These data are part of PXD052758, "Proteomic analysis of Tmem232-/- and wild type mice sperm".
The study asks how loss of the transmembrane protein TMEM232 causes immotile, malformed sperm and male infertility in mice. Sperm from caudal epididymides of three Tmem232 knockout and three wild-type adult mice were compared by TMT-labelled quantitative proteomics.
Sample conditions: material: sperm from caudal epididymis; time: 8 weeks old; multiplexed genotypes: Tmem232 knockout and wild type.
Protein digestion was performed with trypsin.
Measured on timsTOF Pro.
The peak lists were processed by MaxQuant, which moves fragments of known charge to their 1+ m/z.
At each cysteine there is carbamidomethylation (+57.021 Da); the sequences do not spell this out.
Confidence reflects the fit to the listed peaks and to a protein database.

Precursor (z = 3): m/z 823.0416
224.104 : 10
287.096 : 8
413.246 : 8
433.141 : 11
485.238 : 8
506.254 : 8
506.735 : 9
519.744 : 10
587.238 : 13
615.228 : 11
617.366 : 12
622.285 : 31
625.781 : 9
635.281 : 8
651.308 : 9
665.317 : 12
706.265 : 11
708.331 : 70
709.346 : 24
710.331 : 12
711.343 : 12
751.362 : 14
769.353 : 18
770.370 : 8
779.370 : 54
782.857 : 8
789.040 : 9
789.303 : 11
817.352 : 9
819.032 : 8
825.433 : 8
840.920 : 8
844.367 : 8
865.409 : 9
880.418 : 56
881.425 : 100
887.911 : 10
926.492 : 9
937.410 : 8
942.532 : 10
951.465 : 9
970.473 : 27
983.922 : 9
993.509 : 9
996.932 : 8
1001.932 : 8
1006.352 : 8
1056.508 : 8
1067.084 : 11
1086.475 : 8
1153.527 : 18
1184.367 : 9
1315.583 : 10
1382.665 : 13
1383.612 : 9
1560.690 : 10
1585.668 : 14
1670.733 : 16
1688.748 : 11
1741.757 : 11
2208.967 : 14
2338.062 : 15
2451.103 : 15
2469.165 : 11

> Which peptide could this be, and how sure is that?
NKDTYFLSSEECITAGDFQNK
ID confidence: 0.99

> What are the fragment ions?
{"y6": 708.331, "y8": 880.418, "y7": 779.370, "b5": 622.285, "b6": 769.353, "y10": 1153.527, "b14-18": 1670.733, "y14": 1585.668, "b14": 1688.748, "b15-18": 1741.757, "b9-18(2+)": 519.744, "y5": 651.308, "y9": 993.509, "b7-17": 865.409, "b8-18": 951.465, "b8(2+)": 485.238, "b9": 1056.508}